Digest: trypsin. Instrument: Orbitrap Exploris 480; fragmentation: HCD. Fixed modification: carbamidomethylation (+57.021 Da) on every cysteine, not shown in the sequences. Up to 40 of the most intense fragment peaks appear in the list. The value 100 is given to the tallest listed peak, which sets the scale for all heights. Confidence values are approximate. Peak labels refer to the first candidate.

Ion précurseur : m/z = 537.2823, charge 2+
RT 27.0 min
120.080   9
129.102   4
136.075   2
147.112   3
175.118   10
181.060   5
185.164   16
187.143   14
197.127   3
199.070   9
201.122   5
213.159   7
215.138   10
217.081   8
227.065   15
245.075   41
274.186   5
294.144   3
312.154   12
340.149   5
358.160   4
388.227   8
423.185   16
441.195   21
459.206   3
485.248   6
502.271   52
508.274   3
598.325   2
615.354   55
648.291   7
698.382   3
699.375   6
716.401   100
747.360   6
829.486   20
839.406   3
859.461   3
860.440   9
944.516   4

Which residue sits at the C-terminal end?
Arginine [R].

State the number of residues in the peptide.
9 residues long.

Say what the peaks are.
175.118 (y1) | 274.186 (y2) | 388.227 (y3) | 502.271 (y4) | 615.354 (y5) | 716.401 (y6) | 829.486 (y7) | 944.516 (y8) | 245.075 (b2) | 358.160 (b3) | 459.206 (b4) | 485.248 (y4-NH3) | 598.325 (y5-NH3) | 699.375 (y6-NH3) | 227.065 (b2-H2O) | 340.149 (b3-H2O) | 441.195 (b4-H2O) | 217.081 (a2) | 187.143 (internal IT-CO) | 197.127 (internal IT-H2O) | 215.138 (internal IT)

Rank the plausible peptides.
1) EDITLNNVR [confident, 99%]